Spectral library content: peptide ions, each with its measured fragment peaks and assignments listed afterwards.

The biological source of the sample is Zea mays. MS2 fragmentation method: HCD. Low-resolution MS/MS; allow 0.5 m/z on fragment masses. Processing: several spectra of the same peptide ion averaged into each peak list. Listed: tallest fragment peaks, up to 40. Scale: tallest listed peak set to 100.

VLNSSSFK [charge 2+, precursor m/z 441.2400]
183.04 <15.8>
185.12 <100.0> a2
213.09 <17.7> b2
381.12 <24.2> y3
407.11 <2.9>
469.17 <4.5>
555.17 <25.5> y5
571.27 <11.1> b6-NH3
617.27 <5.8>
654.31 <6.6>
660.23 <5.3>
669.23 <87.8> y6
670.25 <28.6> y6+i
769.29 <24.8>
782.34 <36.3> y7
783.31 <12.7> y7+i
Chance of being right: 99%

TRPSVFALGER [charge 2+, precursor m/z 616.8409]
169.21 <2.8>
176.11 <2.6>
185.12 <17.2>
241.18 <59.5> b2-NH3
258.18 <29.3> b2
267.18 <2.8>
343.25 <3.7> y3-H2O
440.29 <2.5>
474.37 <5.7> y4
618.96 <6.6>
791.52 <7.1> y7
830.60 <3.0>
844.65 <5.3> a8
878.56 <8.1> y8
958.69 <5.9> y9-NH3
975.59 <100.0> y9
976.62 <53.5> y9+i
1058.61 <13.6> b10
1076.65 <4.7>
Chance of being right: 99%